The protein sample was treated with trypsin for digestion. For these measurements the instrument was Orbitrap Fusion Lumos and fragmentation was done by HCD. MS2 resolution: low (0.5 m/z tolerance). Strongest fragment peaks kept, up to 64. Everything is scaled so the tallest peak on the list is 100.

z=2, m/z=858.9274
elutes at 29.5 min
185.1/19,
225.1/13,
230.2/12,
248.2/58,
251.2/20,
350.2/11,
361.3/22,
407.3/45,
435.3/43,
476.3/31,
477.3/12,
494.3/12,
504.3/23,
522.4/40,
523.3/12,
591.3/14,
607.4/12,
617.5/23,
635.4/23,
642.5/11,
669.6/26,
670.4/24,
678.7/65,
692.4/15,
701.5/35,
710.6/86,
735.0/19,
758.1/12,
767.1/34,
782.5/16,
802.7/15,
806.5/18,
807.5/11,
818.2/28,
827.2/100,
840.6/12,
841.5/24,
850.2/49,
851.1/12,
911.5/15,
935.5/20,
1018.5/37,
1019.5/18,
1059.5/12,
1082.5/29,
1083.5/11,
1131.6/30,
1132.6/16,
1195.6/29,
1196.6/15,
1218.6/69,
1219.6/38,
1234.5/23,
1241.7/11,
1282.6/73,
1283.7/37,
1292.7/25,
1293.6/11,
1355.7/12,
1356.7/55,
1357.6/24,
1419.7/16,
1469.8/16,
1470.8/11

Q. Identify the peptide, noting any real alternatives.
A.
1) LALHSIM(ox)ENTDDITK: 99%

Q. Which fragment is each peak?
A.
185.1,b2
230.2,y2-H2O
248.2,y2
361.3,y3
407.3,a4
435.3,b4
476.3,y4
477.3,y4 iso1
494.3,a5
504.3,b5-H2O
522.4,b5
523.3,b5 iso1
591.3,y5
607.4,a6
617.5,b6-H2O
635.4,b6
692.4,y6
710.6,y12 2+
767.1,y13 2+
782.5,b7
802.7,y14 2+
806.5,y7
807.5,y7 iso1
850.2,parent-H2O 2+
911.5,b8
935.5,y8
1082.5,y9
1083.5,y9 iso1
1195.6,y10
1196.6,y10 iso1
1241.7,b11
1282.6,y11
1283.7,y11 iso1
1356.7,b12
1357.6,b12 iso1
1419.7,y12
1469.8,b13
1470.8,b13 iso1

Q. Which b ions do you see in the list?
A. b2, b4, b5, b6, b7, b8, b11, b12 and b13.

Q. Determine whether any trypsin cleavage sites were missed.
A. It has none.